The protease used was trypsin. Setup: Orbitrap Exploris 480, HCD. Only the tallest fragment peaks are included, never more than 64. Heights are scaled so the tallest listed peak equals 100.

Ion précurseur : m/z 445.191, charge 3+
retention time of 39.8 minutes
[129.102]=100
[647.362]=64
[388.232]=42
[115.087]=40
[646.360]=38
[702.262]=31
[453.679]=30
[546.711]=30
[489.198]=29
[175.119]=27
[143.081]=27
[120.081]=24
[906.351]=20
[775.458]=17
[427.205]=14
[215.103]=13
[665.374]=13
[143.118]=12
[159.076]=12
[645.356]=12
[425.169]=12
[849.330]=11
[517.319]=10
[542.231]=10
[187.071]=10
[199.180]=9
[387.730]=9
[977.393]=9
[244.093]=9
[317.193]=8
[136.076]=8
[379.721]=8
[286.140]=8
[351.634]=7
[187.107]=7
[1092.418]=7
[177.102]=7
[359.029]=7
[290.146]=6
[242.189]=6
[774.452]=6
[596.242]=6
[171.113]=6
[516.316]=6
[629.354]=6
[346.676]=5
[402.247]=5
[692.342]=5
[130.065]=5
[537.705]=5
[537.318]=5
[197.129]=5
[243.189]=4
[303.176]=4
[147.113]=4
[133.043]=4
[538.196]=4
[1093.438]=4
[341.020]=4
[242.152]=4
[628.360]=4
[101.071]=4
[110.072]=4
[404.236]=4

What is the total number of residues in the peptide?
Number of residues: 12.

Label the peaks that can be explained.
{"immonium H": 110.07, "a(2)": 115.09, "immonium F": 120.08, "immonium C(cam)": 133.04, "b(2)": 143.08, "internal AV-CO": 143.12, "internal DA-CO": 159.08, "internal AV": 171.11, "y(1)": 175.12, "internal DA": 187.07, "internal VD-CO": 187.11, "internal VD": 215.10, "b(3)": 242.15, "internal DAG": 244.09, "internal AVD": 286.14, "y(2)": 290.15, "y(5)^2": 351.63, "y(6)^2": 425.17, "y(3)": 427.21, "y(7)^2": 453.68, "y(8)^2": 489.20, "y(9)-H2O^2": 537.71, "y(9)-NH3^2": 538.20, "y(4)": 542.23, "y(9)^2": 546.71, "y(10)^2": 596.24, "y(5)": 702.26, "y(6)": 849.33, "y(7)": 906.35, "y(8)": 977.39, "y(9)": 1092.42}

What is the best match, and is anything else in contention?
{"AAVDAGFC(cam)DHDR": "very high"}

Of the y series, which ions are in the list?
y1, y2, y3, y4, y5, y6, y7, y8, y9 and y10.

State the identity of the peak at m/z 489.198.
It is y(8)^2 at m/z 489.198: the last 8 residues (AGFCDHDR), charge 2+.

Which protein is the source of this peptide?
Electron transfer flavoprotein subunit alpha (GKD68_16340, A0A6I2NRP6, Parabacteroides distasonis), residues 254 to 265 (other genes whose proteins hold it: 13).

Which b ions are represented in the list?
b2 and b3.